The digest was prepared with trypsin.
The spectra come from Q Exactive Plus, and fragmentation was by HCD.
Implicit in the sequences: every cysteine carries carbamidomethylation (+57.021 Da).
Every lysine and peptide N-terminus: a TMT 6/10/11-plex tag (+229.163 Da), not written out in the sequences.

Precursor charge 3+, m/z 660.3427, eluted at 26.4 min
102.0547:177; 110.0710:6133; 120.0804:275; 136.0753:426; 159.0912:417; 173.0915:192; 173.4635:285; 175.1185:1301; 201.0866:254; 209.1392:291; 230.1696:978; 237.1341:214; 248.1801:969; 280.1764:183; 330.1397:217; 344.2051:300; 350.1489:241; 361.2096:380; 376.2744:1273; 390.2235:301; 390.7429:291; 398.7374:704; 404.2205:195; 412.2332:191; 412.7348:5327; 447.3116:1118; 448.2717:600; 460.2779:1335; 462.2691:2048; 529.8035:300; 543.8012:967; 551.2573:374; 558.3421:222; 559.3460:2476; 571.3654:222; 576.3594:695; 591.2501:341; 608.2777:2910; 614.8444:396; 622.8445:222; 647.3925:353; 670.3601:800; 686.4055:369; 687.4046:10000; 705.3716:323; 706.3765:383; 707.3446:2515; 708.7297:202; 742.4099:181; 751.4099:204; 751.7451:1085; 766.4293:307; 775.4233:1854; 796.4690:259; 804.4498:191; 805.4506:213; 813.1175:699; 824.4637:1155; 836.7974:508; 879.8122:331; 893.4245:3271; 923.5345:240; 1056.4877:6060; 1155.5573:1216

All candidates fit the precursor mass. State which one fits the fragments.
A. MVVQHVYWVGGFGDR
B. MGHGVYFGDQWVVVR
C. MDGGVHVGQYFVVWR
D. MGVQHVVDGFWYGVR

The answer is A, MVVQHVYWVGGFGDR. Ion matches (b and y): 16 for A, 2 for B, 4 for C and 2 for D.

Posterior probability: 99%
Annotated peaks: imm. H 110.0710 | imm. F 120.0804 | imm. Y 136.0753 | imm. W 159.0912 | y1+ 175.1185 | int. HV-CO 209.1392 | tag ion 230.1696 | int. HV 237.1341 | y3-NH3+ 330.1397 | int. YW 350.1489 | b1+ 361.2096 | b5-NH3++ 404.2205 | b5++ 412.7348 | b2+ 460.2779 | b6++ 462.2691 | b7++ 543.8012 | y5+ 551.2573 | b3+ 559.3460 | y6-NH3+ 591.2501 | y6+ 608.2777 | b4+ 687.4046 | b10-NH3++ 706.3765 | y7+ 707.3446 | a5+ 796.4690 | b5+ 824.4637 | y8+ 893.4245 | b6+ 923.5345 | y9+ 1056.4877 | y10+ 1155.5573